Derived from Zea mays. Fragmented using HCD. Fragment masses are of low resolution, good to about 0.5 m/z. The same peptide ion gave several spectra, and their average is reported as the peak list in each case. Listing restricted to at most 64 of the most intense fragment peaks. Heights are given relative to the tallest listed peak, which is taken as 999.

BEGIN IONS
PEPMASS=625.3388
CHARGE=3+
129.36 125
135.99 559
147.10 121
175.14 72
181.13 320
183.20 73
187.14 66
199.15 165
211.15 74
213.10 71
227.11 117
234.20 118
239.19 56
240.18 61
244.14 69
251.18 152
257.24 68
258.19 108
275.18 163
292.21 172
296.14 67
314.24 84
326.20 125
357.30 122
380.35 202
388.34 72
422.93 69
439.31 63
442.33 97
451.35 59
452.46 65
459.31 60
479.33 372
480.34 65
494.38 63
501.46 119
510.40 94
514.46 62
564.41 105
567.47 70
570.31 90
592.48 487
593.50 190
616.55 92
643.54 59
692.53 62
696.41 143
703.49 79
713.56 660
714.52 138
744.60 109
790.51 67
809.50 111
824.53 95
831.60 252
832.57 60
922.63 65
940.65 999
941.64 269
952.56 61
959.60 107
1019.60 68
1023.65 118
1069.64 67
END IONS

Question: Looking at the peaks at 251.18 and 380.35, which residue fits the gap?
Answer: The interval measures 129.17 and matches glutamate (E), residue mass 129.04.

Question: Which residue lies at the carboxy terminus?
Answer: Lysine, written K.

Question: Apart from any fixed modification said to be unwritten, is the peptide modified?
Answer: Nope.

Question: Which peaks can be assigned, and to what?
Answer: y1 at 147.10, b4^2+ at 240.18, b2 at 251.18, y2-H2O at 257.24, y2-NH3 at 258.19, y2 at 275.18, y6^2+ at 357.30, b3 at 380.35, y3 at 388.34, a4 at 451.35, b4 at 479.33, b4 isotope at 480.34, y4 at 501.46, a5 at 564.41, b5 at 592.48, y5 at 616.55, y6-NH3 at 696.41, y6 at 713.56, y6 isotope at 714.52, b7 at 790.51, y7-NH3 at 824.53, y8-NH3 at 952.56

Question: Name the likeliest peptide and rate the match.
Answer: {"IHEVIPTDQQPDLLQK": "firm"}

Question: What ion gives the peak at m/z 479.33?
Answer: m/z 479.33 is assigned as b4, that is, the first 4 residues (IHEV), charge 1+.

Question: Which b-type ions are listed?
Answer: b2, b3, b4, b5 and b7.